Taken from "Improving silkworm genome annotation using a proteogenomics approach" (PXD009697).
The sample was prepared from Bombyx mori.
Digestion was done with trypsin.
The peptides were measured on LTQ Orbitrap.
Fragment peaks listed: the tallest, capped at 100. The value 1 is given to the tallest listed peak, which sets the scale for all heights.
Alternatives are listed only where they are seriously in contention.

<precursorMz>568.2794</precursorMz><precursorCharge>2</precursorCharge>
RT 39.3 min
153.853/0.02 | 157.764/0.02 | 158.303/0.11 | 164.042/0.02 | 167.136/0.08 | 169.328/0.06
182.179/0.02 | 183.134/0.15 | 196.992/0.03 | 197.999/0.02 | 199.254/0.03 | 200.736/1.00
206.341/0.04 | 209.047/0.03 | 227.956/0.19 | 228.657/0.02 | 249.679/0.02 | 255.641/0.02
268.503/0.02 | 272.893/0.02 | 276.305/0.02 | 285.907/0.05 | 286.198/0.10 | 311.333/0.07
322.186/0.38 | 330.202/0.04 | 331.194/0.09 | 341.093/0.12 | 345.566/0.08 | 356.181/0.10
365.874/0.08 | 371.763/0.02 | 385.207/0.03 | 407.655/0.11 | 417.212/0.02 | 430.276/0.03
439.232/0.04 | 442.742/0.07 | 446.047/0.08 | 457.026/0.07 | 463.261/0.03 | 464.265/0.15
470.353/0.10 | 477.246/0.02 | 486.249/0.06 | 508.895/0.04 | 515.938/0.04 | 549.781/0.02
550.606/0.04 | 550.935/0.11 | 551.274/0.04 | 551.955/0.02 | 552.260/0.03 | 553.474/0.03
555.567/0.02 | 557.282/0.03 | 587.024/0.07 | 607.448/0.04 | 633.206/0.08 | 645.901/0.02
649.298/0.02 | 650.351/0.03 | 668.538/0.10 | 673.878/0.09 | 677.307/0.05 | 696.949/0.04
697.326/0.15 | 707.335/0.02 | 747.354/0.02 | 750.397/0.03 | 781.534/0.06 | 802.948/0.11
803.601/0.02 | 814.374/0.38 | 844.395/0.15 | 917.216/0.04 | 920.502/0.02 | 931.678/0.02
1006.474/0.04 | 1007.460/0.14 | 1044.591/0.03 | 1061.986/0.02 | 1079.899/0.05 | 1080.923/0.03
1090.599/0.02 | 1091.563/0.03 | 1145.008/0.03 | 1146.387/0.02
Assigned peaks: y2 +FR at 322.186, y5 +PYN(deam) at 697.326, y6 +F at 844.395, y7 +Y at 1007.460, b3 +KYF at 439.232, b6 +PYN(deam) at 814.374
Hits:
  KYFPYN(deam)FR (confidence 95%)
PTMs: deamidation on N6
Chemical formula: C57H74N12O13
Theoretical neutral mass: 1134.5498 Da
Error: -4.9 ppm
Backbone bonds with an ion: 4 of 7
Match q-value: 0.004
Measured neutral mass: 1134.544 Da
Order not fixed by the main ion series: P4-N6, F7-R8